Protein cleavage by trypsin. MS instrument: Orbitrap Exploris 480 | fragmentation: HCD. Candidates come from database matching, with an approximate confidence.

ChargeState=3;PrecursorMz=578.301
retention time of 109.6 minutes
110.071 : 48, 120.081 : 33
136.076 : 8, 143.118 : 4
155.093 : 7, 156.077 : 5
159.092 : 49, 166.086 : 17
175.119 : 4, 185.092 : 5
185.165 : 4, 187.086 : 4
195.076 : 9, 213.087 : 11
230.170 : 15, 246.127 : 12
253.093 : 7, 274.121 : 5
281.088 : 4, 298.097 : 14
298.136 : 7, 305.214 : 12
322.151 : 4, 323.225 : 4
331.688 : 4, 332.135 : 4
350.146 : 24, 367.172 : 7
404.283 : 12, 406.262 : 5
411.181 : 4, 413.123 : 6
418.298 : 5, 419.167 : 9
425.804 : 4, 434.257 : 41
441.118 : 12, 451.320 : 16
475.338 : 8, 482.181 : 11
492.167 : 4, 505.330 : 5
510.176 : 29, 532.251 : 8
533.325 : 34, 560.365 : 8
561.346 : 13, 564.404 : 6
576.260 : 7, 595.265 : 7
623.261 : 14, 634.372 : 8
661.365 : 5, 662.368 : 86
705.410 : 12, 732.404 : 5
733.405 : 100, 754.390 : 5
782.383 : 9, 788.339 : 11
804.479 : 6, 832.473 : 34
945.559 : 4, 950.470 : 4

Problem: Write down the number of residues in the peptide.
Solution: The peptide has 12 residues.

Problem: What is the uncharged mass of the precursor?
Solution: M = (m/z − 1.00728) × 3 = 1731.881 Da.

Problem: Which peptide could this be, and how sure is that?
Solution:
#1 [TMTpro]-EVEAVIPDHC[Carbamidomethyl]IF, 99%

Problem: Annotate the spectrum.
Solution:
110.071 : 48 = Imm-H, 120.081 : 33 = Imm-F
136.076 : 8 = none, 143.118 : 4 = none
155.093 : 7 = none, 156.077 : 5 = none
159.092 : 49 = none, 166.086 : 17 = y1
175.119 : 4 = none, 185.092 : 5 = int. PD-CO
185.165 : 4 = none, 187.086 : 4 = none
195.076 : 9 = none, 213.087 : 11 = int. PD
230.170 : 15 = none, 246.127 : 12 = int. C[Carbamidomethyl]I-CO
253.093 : 7 = int. DH, 274.121 : 5 = int. C[Carbamidomethyl]I
281.088 : 4 = none, 298.097 : 14 = int. HC[Carbamidomethyl]
298.136 : 7 = none, 305.214 : 12 = cleaved tag
322.151 : 4 = none, 323.225 : 4 = none
331.688 : 4 = none, 332.135 : 4 = none
350.146 : 24 = int. PDH, 367.172 : 7 = none
404.283 : 12 = none, 406.262 : 5 = a1
411.181 : 4 = int. HC[Carbamidomethyl]I, 413.123 : 6 = int. DHC[Carbamidomethyl]
418.298 : 5 = none, 419.167 : 9 = none
425.804 : 4 = none, 434.257 : 41 = b1
441.118 : 12 = none, 451.320 : 16 = none
475.338 : 8 = none, 482.181 : 11 = none
492.167 : 4 = none, 505.330 : 5 = a2
510.176 : 29 = int. PDHC[Carbamidomethyl], 532.251 : 8 = none
533.325 : 34 = b2, 560.365 : 8 = none
561.346 : 13 = none, 564.404 : 6 = none
576.260 : 7 = y4, 595.265 : 7 = none
623.261 : 14 = int. PDHC[Carbamidomethyl]I, 634.372 : 8 = a3
661.365 : 5 = none, 662.368 : 86 = b3
705.410 : 12 = a4, 732.404 : 5 = none
733.405 : 100 = b4, 754.390 : 5 = none
782.383 : 9 = none, 788.339 : 11 = y6
804.479 : 6 = a5, 832.473 : 34 = b5
945.559 : 4 = b6, 950.470 : 4 = none

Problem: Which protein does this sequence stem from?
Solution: Trifunctional enzyme subunit alpha, mitochondrial (HADHA, P40939), residues 461 to 472.